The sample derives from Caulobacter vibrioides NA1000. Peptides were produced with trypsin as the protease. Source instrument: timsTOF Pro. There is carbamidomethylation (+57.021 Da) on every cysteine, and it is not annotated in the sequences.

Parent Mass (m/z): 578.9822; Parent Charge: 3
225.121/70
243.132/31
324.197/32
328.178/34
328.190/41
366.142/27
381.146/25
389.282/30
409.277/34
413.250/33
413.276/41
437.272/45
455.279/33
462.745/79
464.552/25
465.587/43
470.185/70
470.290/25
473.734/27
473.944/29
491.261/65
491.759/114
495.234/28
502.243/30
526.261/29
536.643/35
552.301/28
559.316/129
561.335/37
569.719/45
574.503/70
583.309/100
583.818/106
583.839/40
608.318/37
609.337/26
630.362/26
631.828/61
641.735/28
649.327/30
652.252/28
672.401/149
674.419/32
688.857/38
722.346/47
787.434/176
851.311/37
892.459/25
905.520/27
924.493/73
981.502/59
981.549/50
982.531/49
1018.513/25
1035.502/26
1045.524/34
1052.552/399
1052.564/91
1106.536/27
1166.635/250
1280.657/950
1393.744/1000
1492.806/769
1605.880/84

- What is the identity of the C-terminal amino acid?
  Arginine, R.

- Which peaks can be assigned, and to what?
  1393.74 y13, 1280.66 y12, 1492.81 y14, 1052.55 y10, 787.43 y7, 672.40 y6, 559.32 y5, 583.31 y11(2+), 1605.88 y15, 462.75 y8(2+), 924.49 y8, 225.12 b2-H2O, 491.26 y9(2+), 631.83 y12-H2O(2+), 981.50 y9, 437.27 b4-H2O, 328.19 y6-NH3(2+), 688.86 y13-NH3(2+), 608.32 b12-H2O(2+), 1045.52 b10-H2O, 455.28 b4, 324.20 b3-H2O, 243.13 b2, 552.30 b5-H2O, 1035.50 y10-NH3

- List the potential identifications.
  ELVIDLAGHDIGDVIR [99%]

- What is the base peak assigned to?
  The peak at m/z 1393.744 is y13: the last 13 residues (IDLAGHDIGDVIR), charge 1+.

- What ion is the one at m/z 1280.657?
  The annotation at m/z 1280.657 is y12, which stands for the last 12 residues (DLAGHDIGDVIR), charge 1+.

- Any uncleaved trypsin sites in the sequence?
  It has none.

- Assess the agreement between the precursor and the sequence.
  Compared with the calculated m/z (578.9843), the error amounts to -3.7 ppm.